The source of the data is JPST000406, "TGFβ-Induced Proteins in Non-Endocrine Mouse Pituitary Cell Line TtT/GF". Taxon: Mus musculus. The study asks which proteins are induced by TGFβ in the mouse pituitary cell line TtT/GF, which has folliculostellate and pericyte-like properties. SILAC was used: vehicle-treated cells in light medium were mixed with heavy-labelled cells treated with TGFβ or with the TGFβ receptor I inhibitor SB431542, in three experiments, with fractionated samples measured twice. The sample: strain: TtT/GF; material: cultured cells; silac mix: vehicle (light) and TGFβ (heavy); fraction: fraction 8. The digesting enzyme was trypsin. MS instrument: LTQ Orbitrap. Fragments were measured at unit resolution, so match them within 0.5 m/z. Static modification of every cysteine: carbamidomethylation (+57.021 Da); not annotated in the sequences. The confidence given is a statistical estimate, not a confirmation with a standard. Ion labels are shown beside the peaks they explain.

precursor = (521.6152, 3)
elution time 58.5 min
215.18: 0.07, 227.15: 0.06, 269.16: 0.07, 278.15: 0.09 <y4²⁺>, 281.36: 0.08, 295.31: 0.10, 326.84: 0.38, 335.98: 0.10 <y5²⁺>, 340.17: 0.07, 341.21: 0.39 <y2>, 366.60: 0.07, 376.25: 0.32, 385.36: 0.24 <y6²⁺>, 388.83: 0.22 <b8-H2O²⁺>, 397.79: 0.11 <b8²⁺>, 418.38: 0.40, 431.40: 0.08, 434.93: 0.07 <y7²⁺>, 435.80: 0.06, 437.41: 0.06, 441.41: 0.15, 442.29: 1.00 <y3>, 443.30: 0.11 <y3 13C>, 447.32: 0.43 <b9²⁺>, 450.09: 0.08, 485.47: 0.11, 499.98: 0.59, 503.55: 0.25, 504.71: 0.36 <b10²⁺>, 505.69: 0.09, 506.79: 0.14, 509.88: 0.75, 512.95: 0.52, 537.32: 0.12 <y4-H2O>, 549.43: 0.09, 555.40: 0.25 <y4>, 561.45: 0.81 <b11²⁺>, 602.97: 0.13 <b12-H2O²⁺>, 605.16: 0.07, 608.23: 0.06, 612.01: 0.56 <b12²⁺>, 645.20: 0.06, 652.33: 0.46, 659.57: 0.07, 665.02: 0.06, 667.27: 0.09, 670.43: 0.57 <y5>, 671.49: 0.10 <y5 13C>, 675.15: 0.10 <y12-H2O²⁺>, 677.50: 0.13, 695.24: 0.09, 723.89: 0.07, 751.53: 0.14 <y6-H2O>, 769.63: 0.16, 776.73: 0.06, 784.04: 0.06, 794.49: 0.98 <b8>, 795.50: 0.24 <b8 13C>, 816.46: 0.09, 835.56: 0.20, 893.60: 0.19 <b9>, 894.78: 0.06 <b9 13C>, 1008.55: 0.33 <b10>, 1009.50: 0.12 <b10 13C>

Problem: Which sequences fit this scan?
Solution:
* VPTPNVSVVDLTCR[Label:13C(6)], 0.99

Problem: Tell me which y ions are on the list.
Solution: y2, y3, y4, y5, y6 and y7.

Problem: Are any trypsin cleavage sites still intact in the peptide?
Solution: None were missed.